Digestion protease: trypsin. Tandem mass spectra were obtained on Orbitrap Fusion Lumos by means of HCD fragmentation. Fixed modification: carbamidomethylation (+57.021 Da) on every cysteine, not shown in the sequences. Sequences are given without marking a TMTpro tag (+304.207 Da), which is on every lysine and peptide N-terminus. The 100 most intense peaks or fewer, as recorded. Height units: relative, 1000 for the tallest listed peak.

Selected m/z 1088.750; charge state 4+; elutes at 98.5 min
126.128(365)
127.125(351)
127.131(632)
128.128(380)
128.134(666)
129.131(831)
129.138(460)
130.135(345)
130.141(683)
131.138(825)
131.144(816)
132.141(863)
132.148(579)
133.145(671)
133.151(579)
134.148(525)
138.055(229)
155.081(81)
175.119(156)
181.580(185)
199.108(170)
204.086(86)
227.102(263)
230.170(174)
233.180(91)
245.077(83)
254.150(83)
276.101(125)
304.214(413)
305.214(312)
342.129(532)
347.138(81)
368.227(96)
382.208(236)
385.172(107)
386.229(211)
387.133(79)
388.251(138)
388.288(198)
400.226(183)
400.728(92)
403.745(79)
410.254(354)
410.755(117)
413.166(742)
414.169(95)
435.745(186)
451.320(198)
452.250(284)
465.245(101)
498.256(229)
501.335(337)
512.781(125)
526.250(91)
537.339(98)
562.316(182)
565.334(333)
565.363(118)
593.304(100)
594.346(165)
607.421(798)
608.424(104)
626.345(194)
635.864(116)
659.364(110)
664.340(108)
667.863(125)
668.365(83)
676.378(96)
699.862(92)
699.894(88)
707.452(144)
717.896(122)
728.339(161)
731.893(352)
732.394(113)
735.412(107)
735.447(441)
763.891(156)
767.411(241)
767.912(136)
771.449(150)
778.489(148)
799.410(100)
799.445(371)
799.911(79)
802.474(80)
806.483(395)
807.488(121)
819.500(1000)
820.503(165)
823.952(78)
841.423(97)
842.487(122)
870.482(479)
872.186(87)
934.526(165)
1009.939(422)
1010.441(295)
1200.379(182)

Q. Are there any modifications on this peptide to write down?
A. Modified: yes (oxidation on M1, oxidation on M10 and phosphorylation on S22).

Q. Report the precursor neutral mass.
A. 4350.971 Da, the result of (m/z minus 1.00728) times 4.

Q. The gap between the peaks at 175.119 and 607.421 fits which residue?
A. With a residue mass of 432.302, lysine (K) with a TMTpro tag matches the gap of 432.302.

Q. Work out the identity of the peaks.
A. 175.119 y1, 607.421 y2, 304.214 y2^2, 819.500 y4, 410.254 y4^2, 934.526 y5, 452.250 b1, 565.334 b2, 799.445 b4, 400.226 b4^2, 870.482 b5, 435.745 b5^2, 512.781 b7^2, 562.316 b8^2, 626.345 b9^2, 699.862 b10^2, 763.891 b11^2, 799.410 b12^2, 802.474 y4-NH3, 1009.939 y15-H3PO4^2, 501.335 b2-CH4SO, 735.447 b4-CH4SO, 806.483 b5-CH4SO, 537.339 a2, 771.449 a4, 842.487 a5, 254.150 PGV internal, 342.129 PED internal, 347.138 M[Oxidation]QA internal, 382.208 PGVQ internal, 413.166 PEDA internal, 526.250 PEDAI internal, 305.214 whole tag, 126.128 reporter ion, 127.125 reporter ion, 127.131 reporter ion, 128.128 reporter ion, 128.134 reporter ion, 129.131 reporter ion, 129.138 reporter ion, 130.135 reporter ion, 130.141 reporter ion, 131.138 reporter ion, 131.144 reporter ion, 132.141 reporter ion, 132.148 reporter ion, 133.145 reporter ion, 133.151 reporter ion, 134.148 reporter ion, 400.728 b4^2+i, 410.755 y4^2+i, 414.169 PEDA internal+i, 608.424 y2+i, 799.911 b12^2+i, 807.488 b5-CH4SO+i, 820.503 y4+i, 1010.441 y15-H3PO4^2+i

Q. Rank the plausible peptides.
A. M[Oxidation]LPHAPGVQM[Oxidation]QAIPEDAIPEES[Phospho]GDEDEDDPDKR
Est. probability: 0.99